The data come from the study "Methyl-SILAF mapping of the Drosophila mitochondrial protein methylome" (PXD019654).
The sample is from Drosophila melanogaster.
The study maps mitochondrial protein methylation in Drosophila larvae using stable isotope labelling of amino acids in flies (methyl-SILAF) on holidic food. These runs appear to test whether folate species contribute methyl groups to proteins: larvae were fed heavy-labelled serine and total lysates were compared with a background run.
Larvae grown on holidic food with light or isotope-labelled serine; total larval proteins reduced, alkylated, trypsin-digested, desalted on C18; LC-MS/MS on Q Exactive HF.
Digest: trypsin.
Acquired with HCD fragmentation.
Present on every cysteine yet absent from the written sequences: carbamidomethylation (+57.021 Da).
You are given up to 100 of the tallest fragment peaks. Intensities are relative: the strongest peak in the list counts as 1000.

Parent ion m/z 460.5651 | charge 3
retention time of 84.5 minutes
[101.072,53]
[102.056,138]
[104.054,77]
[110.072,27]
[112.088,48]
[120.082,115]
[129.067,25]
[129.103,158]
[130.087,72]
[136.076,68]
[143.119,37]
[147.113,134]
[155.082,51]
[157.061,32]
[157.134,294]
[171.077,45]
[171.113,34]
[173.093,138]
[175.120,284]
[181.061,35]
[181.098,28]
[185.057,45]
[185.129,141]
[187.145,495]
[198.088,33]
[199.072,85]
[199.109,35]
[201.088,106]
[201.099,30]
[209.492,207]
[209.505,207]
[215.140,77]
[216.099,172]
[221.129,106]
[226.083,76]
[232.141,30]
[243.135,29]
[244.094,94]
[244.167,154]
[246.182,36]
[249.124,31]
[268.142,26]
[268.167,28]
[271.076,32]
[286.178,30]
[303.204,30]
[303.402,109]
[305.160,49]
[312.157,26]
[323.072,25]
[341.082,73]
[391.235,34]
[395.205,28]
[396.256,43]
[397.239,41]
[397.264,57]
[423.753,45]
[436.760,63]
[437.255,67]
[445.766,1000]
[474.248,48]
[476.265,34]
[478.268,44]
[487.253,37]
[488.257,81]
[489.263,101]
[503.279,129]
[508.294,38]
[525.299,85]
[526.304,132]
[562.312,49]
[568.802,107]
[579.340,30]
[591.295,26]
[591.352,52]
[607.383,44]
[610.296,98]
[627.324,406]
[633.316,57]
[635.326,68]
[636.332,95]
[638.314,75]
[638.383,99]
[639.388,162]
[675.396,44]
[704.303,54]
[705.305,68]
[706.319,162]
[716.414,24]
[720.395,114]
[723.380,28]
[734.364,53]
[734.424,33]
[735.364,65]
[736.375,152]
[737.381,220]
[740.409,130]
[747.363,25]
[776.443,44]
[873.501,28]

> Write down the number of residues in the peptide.
The peptide is 11 residues long.

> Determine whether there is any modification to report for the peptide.
No modifications to list.

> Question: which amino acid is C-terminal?
R, arginine.

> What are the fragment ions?
y_1 175.120; y_4 579.340; y_6 2+ 397.239; y_7 2+ 445.766; y_8 2+ 503.279; y_9 2+ 568.802; y_10 2+ 633.316; b_2 244.094; y_4-NH3 562.312; y_5-NH3 675.396; y_6-NH3 776.443; y_7-NH3 873.501; y_7-H2O 2+ 436.760; y_7-NH3 2+ 437.255; b_2-H2O 226.083; a_2 216.099; internal PTLTFR 716.414; imm. E 102.056; imm. M 104.054; imm. R-NH3 112.088; imm. F 120.082

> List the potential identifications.
NEMDPTLTFRR
P(correct): 99%
Alternatives: none close
Probable co-eluting peptide: AEELSFPK (2+), giving y_1 147.113; b_2 201.088; y_2 244.167; y_3 391.235; y_4 478.268; y_5 591.352; y_6 720.395